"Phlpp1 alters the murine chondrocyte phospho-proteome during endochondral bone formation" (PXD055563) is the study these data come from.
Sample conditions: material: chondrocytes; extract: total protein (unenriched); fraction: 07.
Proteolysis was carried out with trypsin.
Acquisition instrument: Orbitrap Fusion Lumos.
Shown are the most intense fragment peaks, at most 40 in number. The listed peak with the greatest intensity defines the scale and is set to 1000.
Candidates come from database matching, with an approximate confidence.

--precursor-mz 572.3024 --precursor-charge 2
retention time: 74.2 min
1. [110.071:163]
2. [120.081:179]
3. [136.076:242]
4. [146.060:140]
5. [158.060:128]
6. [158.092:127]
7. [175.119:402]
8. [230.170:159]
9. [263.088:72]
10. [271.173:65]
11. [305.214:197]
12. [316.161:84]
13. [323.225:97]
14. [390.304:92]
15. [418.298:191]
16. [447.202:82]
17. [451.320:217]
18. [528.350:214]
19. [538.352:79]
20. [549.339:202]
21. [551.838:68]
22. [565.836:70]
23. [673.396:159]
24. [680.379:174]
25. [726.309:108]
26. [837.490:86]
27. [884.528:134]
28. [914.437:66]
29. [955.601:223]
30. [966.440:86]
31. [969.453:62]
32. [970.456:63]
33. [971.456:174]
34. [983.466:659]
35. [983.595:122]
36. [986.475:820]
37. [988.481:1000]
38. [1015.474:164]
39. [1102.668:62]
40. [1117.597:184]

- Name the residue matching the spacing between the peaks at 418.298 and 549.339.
  With a residue mass of 131.040, methionine (M) matches the gap of 131.041.

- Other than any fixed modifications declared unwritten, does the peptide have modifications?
  Yes, list a TMTpro tag on the N-terminus.

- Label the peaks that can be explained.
  y1 +R (175.119), y6 (726.309), b1 +[TMTpro]-I (418.298), b2 +M (549.339), b3 +M (680.379), y1-NH3 (158.092), y3-NH3 (316.161), y4-NH3 (447.202), a1 (390.304), intact tag (305.214)

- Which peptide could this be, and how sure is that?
  [TMTpro]-IMMMGTR
ID confidence: 98%
Could also be: none in contention